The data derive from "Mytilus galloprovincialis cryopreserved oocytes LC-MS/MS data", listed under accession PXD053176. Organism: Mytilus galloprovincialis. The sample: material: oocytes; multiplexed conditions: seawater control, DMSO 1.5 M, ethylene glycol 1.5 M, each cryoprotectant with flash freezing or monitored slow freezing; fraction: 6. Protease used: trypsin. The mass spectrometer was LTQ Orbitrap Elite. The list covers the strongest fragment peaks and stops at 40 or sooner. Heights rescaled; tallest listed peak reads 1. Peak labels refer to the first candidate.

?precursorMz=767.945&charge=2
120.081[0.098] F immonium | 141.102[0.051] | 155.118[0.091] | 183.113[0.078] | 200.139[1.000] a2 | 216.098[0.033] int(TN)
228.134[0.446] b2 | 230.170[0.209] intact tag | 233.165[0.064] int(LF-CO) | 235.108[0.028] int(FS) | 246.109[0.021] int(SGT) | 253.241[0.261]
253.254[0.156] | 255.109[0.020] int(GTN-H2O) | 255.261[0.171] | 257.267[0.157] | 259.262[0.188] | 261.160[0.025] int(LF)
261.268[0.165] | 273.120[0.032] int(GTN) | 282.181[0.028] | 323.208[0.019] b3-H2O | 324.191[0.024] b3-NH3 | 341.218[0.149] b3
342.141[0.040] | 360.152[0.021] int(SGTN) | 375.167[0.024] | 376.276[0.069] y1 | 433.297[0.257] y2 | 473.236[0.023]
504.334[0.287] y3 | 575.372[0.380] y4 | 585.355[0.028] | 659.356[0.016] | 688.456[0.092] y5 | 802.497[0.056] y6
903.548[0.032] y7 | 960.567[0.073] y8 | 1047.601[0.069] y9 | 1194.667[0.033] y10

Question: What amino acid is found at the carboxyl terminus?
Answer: Lysine, K.

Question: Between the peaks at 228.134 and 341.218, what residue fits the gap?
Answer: A difference of 113.084 is observed; it matches leucine or isoleucine (L/I), residue mass 113.084.

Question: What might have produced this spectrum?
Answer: NILFSGTNIAAGK[TMT6plex] [0.99]

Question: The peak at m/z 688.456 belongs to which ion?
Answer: m/z 688.456 represents y5, namely the last 5 residues (IAAGK), charge 1+.

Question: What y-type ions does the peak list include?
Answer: y1, y2, y3, y4, y5, y6, y7, y8, y9 and y10.

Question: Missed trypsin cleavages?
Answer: Missed sites: 0.